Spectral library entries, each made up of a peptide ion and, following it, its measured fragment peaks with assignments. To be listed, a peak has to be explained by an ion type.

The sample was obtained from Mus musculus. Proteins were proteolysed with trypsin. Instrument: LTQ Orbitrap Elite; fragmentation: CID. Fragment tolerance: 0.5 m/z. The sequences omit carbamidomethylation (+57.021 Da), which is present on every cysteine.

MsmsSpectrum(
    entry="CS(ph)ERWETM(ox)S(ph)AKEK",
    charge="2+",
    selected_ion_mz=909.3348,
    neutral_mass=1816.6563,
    data={
    359.0: (2, "b3-98"),
    642.2: (5, "y5"),
    789.2: (20, "y6"),
    790.2: (4, "y6 isotope"),
    830.3: (8, "b6-98"),
    831.4: (2, "b6-98 isotope"),
    860.5: (100, "precursor-98^2"),
    890.2: (14, "y7"),
    928.3: (26, "b6"),
    929.4: (10, "b6 isotope"),
    931.4: (7, "b7-98"),
    1011.3: (2, "b7-18"),
    1029.4: (43, "b7"),
    1030.4: (16, "b7 isotope"),
    1158.4: (4, "b8-18"),
    1344.4: (6, "y10-17")
}
)
Chance of being right: 98%

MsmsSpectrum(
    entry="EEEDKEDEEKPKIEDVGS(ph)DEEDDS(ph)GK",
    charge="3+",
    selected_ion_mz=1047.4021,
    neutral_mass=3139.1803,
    data={
    865.1: (5, "b14^2"),
    922.7: (12, "b15^2"),
    940.6: (9, "y16^2"),
    976.4: (48, "a8"),
    1014.9: (100, "precursor-98^3"),
    1020.1: (5, "y18-98^2"),
    1336.8: (6, "b23-98^2")
}
)
Chance of being right: 99%

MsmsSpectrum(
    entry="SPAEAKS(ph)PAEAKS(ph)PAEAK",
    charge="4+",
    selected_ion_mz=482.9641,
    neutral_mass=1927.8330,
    data={
    185.0: (3, "b2"),
    218.1: (4, "y2"),
    256.1: (2, "b3"),
    385.1: (3, "b4"),
    393.6: (10, "y11^3"),
    416.7: (10, "b12^3 or y12-98^3"),
    458.7: (100, "precursor-98^4"),
    472.2: (8, "b14-98^3 or b13^3"),
    538.8: (10, "b16-98^3"),
    558.7: (10, "y15^3"),
    571.4: (12, "b16^3"),
    582.5: (52, "y16^3"),
    589.8: (8, "y11^2"),
    658.9: (5, "b13-98^2")
}
)
Chance of being right: 85%
Other candidates: S(ph)PAEAKSPAEAKS(ph)PAEAK (15%)